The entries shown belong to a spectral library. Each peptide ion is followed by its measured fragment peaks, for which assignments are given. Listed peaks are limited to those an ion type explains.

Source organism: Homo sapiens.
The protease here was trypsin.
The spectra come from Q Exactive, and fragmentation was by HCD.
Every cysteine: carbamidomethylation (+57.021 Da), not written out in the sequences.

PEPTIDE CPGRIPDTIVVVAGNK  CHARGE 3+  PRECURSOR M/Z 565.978
[101.0711, 8] [int(AG-CO)]
[129.0658, 4] [int(AG)]
[129.1021, 77] [y_1-H2O]
[130.0861, 15] [y_1-NH3]
[133.0429, 36] [a_1]
[143.1178, 10] [int(VA-CO)]
[147.1124, 26] [y_1]
[171.1125, 10] [int(VA)]
[171.1490, 23] [int(VV-CO)]
[185.1646, 18] [int(IV-CO)]
[187.1436, 8] [int(TI-CO)]
[197.1281, 4] [int(TI-H2O)]
[199.1439, 20] [int(VV)]
[213.0869, 11] [int(PD)]
[213.1595, 12] [int(IV)]
[215.1388, 15] [int(TI)]
[228.1339, 7] [int(VAG)]
[243.1081, 13] [int(AGN)]
[244.1286, 9] [y_2-NH3]
[261.1549, 17] [y_2]
[292.6504, 4] [b_5²⁺]
[298.2117, 4] [int(VVV)]
[301.1501, 7] [y_3-NH3]
[318.1763, 35] [y_3]
[372.1874, 5] [y_4-NH3]
[389.2133, 73] [y_4]
[389.6868, 13] [b_7-H2O²⁺]
[398.6921, 20] [b_7²⁺]
[440.2101, 27] [b_8-H2O²⁺]
[449.2147, 46] [b_8²⁺]
[471.2126, 12] [b_4]
[488.2818, 82] [y_5]
[496.7507, 14] [b_9-H2O²⁺]
[505.7565, 23] [b_9²⁺]
[546.2871, 8] [b_10-H2O²⁺]
[555.2902, 18] [b_10²⁺]
[556.3006, 7] [a_5]
[559.9734, 12] [precursor-H2O³⁺]
[584.2906, 35] [b_5]
[587.3495, 94] [y_6]
[636.3452, 10] [int(PGRIPD)]
[686.4173, 100] [y_7]
[719.9220, 12] [y_14²⁺]
[768.4470, 22] [y_15²⁺]
[779.3464, 8] [b_7-NH3]
[796.3731, 36] [b_7]
[799.5019, 10] [y_8]
[879.4097, 42] [b_8-H2O]
[897.4224, 95] [b_8]
[900.5485, 8] [y_9]
[982.5137, 17] [a_9]
[993.4769, 8] [b_9-NH3]
[994.4832, 9] [b_9-NH3 13C]
[1010.5052, 54] [b_9]
[1081.5769, 8] [a_10]
[1109.5708, 21] [b_10]
Estimated probability: 99%

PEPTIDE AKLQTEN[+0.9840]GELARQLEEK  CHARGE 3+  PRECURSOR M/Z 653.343
[101.0713, 2] [imm(Q)]
[101.1077, 2] [imm(K)]
[102.0551, 5] [imm(E)]
[129.1021, 100] [y_1-H2O]
[130.0862, 13] [y_1-NH3]
[147.1126, 21] [y_1]
[183.1129, 4] [b_2-NH3]
[200.1392, 28] [b_2]
[203.1028, 3] [y_3²⁺]
[230.1135, 2] [int(QT)]
[231.0976, 3] [int(TE)]
[242.1496, 10] [int(LQ)]
[258.1447, 14] [y_2-H2O]
[276.1552, 16] [y_2]
[295.2123, 9] [b_3-H2O]
[296.1962, 2] [b_3-NH3]
[302.0978, 2] [int(EN[+0.9840]G)]
[313.2232, 12] [b_3]
[343.1967, 3] [int(LQT)]
[387.1867, 3] [y_3-H2O]
[405.1973, 3] [y_3]
[424.2540, 2] [b_4-NH3]
[441.2816, 3] [b_4]
[493.7845, 3] [y_8²⁺]
[586.8163, 18] [y_10²⁺]
[629.6637, 11] [y_16³⁺]
[635.8107, 2] [y_11-NH3²⁺]
[644.3291, 19] [y_11²⁺]
[647.3392, 4] [precursor-H2O³⁺]
[699.8457, 3] [y_12-H2O²⁺]
[708.8503, 10] [y_12²⁺]
[750.3677, 4] [y_13-H2O²⁺]
[759.3740, 34] [y_13²⁺]
[777.4142, 2] [b_14²⁺]
[786.3982, 3] [b_7]
[802.4409, 3] [y_6]
[814.3974, 12] [y_14-H2O²⁺]
[814.8917, 26] [y_14-NH3²⁺]
[823.4029, 17] [y_14²⁺]
[841.9379, 7] [b_15²⁺]
[856.4468, 2] [y_7-NH3]
[870.9414, 6] [y_15-H2O²⁺]
[871.4398, 7] [y_15-NH3²⁺]
[873.4805, 4] [y_7]
[879.9464, 39] [y_15²⁺]
[906.4580, 3] [b_16²⁺]
[972.4606, 2] [b_9]
[986.5598, 4] [y_8]
[1172.6250, 13] [y_10]
[1270.6191, 2] [y_11-NH3]
[1287.6521, 12] [y_11]
[1416.6926, 5] [y_12]
[1517.7415, 8] [y_13]
Estimated probability: 99%

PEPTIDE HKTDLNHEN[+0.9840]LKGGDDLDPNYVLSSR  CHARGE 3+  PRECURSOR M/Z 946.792
[110.0713, 33] [imm(H)]
[136.0753, 2] [imm(Y)]
[175.1186, 6] [y_1]
[186.1233, 2] [int(KG)]
[248.1505, 9] [b_2-H2O]
[266.1607, 24] [b_2]
[462.2645, 3] [y_4]
[482.2351, 7] [b_4]
[488.2346, 3] [b_8²⁺]
[545.7454, 11] [b_9²⁺]
[561.3326, 3] [y_5]
[595.3199, 3] [b_5]
[666.3372, 10] [b_11²⁺]
[709.3663, 6] [b_6]
[724.3980, 2] [y_6]
[780.8707, 7] [b_14²⁺]
[818.4020, 8] [y_15²⁺]
[838.3870, 7] [b_15²⁺]
[846.4205, 3] [b_7]
[874.9416, 25] [y_16²⁺]
[894.9281, 6] [b_16²⁺]
[901.1074, 7] [y_24³⁺]
[932.4567, 10] [y_17²⁺]
[935.4930, 100] [y_8]
[940.7817, 17] [precursor-H2O³⁺]
[943.4348, 9] [b_17-H2O²⁺]
[952.4405, 31] [b_17²⁺]
[975.4587, 13] [b_8]
[1050.5175, 11] [y_9]
[1065.5070, 7] [y_19²⁺]
[1090.4869, 26] [b_9]
[1163.6044, 12] [y_10]
[1179.0704, 5] [y_21²⁺]
[1203.5758, 7] [b_10]
[1278.6056, 15] [y_23-NH3²⁺]
[1287.1075, 24] [y_23²⁺]
[1351.1543, 6] [y_24²⁺]
[1450.6775, 2] [y_13]
[1507.6982, 20] [y_14]
[1635.7943, 3] [y_15]
[1748.8789, 7] [y_16]
Estimated probability: 99%

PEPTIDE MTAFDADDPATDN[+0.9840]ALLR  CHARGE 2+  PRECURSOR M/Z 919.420
[120.0807, 14] [imm(F)]
[175.1188, 26] [y_1]
[205.1000, 6] [a_2]
[215.0846, 16] [b_2-H2O]
[233.0954, 9] [b_2]
[286.1216, 30] [b_3-H2O]
[304.1322, 15] [b_3]
[472.3238, 37] [y_4]
[587.3497, 23] [y_5]
[702.3751, 7] [y_6]
[803.4294, 9] [y_7]
[971.5127, 100] [y_9]
[1086.5422, 18] [y_10]
[1201.5710, 22] [y_11]
[1272.6075, 18] [y_12]
[1387.6304, 25] [y_13]
[1534.7003, 9] [y_14]
Estimated probability: 99%